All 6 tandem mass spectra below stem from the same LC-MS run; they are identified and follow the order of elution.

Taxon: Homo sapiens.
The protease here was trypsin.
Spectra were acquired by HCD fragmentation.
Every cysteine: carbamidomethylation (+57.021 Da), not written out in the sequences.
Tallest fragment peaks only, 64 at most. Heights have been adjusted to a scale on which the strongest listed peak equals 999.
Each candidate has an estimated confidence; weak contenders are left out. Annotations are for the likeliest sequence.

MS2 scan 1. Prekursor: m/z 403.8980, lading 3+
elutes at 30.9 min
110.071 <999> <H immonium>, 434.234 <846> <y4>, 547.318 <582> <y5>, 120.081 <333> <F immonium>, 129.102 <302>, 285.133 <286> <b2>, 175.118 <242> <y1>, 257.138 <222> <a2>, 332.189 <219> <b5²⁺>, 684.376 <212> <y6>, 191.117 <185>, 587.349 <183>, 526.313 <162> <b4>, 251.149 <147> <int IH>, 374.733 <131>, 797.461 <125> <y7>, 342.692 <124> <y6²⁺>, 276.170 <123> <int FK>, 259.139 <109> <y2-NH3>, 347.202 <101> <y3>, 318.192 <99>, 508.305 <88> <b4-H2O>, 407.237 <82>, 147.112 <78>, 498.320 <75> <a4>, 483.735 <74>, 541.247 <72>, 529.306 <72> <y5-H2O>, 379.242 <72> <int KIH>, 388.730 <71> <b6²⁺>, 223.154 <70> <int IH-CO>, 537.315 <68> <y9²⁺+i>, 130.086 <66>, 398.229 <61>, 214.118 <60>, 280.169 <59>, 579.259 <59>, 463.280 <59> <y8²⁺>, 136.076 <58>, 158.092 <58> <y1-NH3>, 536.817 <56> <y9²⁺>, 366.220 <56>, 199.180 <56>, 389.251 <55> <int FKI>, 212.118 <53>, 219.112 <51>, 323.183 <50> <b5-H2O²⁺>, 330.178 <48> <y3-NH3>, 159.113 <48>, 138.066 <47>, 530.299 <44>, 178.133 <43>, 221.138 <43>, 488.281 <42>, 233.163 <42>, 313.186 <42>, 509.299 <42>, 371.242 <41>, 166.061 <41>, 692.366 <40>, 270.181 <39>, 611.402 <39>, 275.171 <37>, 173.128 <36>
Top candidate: HFKIHLSATR
Estimated probability: 99%
Mods: none
Elemental formula: C55H88N18O13
Error: -4.7 ppm
Bonds covered: 8 of 9
Order not shown by the fragments: A8-T9

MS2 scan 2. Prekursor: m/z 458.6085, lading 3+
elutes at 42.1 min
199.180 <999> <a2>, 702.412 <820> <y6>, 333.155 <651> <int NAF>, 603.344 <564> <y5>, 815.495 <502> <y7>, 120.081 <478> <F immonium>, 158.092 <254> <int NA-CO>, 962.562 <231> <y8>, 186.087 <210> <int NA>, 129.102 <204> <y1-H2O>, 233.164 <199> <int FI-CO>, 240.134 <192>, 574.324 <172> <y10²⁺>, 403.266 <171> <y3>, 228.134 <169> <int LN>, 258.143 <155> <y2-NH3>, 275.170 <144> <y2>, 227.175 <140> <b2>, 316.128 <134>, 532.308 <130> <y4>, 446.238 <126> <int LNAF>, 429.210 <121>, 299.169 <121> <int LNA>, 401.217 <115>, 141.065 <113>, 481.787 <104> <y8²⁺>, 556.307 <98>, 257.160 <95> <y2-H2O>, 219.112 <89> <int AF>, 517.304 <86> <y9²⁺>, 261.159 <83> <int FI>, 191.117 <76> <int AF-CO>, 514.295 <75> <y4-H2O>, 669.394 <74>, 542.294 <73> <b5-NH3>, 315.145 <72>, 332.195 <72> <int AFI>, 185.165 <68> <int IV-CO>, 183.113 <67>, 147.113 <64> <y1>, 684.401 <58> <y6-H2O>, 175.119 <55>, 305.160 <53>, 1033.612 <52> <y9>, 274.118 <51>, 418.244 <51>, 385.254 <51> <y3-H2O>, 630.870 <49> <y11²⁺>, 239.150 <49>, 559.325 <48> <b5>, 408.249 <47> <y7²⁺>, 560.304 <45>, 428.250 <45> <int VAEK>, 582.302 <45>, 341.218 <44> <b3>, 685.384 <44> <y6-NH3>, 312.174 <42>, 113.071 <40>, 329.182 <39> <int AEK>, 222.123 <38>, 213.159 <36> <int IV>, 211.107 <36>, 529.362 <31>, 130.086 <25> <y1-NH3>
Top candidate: LLNAFIVAEKQK
Estimated probability: 99%
Mods: none
Elemental formula: C64H108N16O17
Error: -3.0 ppm
Bonds covered: 11 of 11
Order not shown by the fragments: none

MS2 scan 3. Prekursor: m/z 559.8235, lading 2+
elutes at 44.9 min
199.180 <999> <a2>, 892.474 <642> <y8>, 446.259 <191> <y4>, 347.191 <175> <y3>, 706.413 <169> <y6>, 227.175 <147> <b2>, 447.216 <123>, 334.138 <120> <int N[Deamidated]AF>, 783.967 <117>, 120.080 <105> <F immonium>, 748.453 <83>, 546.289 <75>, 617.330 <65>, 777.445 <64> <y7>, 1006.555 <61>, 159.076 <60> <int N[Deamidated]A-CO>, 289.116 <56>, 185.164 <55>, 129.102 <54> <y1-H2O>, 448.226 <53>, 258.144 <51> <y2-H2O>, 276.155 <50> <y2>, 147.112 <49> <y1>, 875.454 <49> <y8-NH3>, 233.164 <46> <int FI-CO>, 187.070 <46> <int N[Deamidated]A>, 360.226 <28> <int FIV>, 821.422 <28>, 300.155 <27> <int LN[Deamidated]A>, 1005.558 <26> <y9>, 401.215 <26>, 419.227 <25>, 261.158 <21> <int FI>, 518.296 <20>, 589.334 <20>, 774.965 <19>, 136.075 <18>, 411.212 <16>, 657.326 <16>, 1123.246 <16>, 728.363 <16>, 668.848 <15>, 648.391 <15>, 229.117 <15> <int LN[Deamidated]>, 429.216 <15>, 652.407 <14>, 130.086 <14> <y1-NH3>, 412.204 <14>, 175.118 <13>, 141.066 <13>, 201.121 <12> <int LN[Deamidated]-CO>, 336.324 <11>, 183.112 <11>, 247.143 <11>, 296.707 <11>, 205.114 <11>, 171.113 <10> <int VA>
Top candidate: LLN[Deamidated]AFIVAEK
Estimated probability: 99%
Mods: deamidation on N3
Elemental formula: C53H87N11O15
Error: -5.2 ppm
Bonds covered: 8 of 9
Order not shown by the fragments: F5-I6

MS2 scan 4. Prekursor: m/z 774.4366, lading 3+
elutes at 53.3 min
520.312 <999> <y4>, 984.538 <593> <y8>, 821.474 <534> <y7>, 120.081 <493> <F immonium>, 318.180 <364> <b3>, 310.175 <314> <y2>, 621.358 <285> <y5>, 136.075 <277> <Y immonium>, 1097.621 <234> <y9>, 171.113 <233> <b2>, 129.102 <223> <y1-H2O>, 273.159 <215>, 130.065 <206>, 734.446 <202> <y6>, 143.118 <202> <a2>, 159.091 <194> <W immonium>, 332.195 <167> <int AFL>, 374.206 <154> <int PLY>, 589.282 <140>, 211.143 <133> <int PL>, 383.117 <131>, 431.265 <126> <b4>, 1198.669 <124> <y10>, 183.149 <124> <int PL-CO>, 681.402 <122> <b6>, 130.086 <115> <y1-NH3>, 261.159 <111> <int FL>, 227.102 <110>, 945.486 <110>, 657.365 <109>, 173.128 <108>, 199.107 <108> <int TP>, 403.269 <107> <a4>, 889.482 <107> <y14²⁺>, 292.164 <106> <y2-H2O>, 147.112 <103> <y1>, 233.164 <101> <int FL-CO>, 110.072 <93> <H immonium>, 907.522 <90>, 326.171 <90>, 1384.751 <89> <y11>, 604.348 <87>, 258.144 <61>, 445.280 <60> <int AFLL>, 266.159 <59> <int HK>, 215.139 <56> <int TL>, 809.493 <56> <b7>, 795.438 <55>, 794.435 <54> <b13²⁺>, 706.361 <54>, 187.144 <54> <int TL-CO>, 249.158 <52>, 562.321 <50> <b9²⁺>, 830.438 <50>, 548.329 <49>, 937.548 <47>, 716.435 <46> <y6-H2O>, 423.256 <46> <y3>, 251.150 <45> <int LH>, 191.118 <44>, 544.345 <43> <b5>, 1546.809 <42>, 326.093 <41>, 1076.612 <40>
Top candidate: VAFLLHKQWTLYSLTPLYK
Estimated probability: 99%
Mods: none
Elemental formula: C115H173N25O26
Error: -4.5 ppm
Bonds covered: 17 of 18
Order not shown by the fragments: V1-A2

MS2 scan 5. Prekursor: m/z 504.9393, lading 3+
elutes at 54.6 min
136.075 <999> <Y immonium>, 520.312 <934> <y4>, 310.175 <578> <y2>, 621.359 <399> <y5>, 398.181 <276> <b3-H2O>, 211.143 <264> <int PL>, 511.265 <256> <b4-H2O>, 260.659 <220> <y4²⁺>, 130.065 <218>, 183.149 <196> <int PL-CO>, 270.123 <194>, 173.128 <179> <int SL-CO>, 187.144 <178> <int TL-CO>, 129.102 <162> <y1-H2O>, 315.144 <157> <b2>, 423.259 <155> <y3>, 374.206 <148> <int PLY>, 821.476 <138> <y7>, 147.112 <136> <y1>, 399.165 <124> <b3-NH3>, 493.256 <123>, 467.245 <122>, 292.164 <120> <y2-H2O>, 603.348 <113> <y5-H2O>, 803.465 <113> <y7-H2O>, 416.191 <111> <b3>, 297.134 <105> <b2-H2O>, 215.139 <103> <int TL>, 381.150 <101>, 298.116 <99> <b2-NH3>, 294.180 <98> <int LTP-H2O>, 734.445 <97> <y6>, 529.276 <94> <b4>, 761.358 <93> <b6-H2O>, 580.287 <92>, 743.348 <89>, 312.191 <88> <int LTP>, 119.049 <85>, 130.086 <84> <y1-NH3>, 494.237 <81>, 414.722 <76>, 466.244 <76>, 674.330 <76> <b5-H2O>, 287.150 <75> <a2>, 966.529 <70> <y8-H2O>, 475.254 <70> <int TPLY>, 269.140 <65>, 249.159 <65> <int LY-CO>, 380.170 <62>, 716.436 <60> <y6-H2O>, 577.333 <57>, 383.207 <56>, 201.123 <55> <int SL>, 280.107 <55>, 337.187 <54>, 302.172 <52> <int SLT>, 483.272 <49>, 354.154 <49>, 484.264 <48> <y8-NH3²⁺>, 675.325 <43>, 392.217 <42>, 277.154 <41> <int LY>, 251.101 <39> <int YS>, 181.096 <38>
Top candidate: QWTLYSLTPLYK
Estimated probability: 99%
Mods: none
Elemental formula: C74H109N15O19
Error: -4.2 ppm
Bonds covered: 10 of 11
Order not shown by the fragments: Q1-W2

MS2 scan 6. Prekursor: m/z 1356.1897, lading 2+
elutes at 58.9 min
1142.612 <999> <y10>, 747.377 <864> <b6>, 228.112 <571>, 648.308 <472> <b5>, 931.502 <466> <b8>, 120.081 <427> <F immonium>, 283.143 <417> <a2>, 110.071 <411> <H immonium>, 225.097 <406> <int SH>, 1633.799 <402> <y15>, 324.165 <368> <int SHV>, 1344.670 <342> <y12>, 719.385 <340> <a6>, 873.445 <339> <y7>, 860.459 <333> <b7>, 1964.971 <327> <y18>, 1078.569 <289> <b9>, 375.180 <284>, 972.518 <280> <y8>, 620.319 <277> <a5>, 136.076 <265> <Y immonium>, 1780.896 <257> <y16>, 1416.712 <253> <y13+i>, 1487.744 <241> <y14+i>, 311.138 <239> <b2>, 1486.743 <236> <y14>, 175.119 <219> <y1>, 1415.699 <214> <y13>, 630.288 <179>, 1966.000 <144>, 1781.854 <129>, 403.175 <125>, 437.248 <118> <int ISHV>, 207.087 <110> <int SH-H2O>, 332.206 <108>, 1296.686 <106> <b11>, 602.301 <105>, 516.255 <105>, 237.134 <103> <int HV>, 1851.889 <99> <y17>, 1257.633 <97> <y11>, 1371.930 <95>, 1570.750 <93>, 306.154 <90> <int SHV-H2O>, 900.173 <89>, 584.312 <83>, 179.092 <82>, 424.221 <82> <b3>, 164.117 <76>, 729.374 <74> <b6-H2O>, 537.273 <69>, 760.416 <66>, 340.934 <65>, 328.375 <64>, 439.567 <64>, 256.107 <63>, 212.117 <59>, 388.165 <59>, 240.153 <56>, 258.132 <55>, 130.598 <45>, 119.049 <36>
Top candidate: YFISHVLAFFAASDGIVNENLVER
Estimated probability: 99%
Mods: none
Elemental formula: C126H187N31O36
Error: -3.9 ppm
Bonds covered: 15 of 23
Order not shown by the fragments: Y1-F2, S4-H5, G15-I16, N18-E23